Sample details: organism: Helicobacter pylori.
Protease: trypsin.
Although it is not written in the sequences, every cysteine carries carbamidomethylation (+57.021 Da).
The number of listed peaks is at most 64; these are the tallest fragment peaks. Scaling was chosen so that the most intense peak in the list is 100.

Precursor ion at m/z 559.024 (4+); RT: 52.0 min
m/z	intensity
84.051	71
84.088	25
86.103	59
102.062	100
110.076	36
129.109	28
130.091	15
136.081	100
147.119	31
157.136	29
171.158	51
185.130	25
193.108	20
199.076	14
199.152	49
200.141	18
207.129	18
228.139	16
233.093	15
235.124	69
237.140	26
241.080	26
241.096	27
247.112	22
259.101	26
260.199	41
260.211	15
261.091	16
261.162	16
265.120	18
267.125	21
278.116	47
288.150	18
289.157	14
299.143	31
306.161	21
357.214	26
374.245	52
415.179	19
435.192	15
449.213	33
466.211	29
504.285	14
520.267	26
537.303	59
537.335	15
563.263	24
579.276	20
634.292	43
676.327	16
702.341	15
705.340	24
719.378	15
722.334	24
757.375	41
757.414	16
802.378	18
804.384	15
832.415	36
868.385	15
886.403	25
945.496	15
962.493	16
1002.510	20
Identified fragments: y(2) +LK = 260.20; y(3) +N = 374.25; y(4) +Y = 537.30; y(6) +GY = 757.38; y(7) +E = 886.40; b(5) = 504.29; b(8) +VDN = 832.42; b(9) +L = 945.50; b(10) +G = 1002.51; y(1)-NH3 = 130.09; y(3)-NH3 = 357.21; y(4)-NH3 = 520.27; y(7)-H2O = 868.39; y(7)-NH3^2+ = 435.19; int PHVD = 449.21; int PHVDNL = 676.33
Call: VVAPHVDNLGSEEEGYYNLK
ID confidence: fairly confident
Monoisotopic mass: 2232.0699 Da; Matched intensity: 24%; Cleavages seen: 9 of 19; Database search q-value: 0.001; Measured neutral mass: 2232.067 Da; Residues whose order the peaks leave open: V1-H5, V6-N8, S11-E13, G15-Y16, L19-K20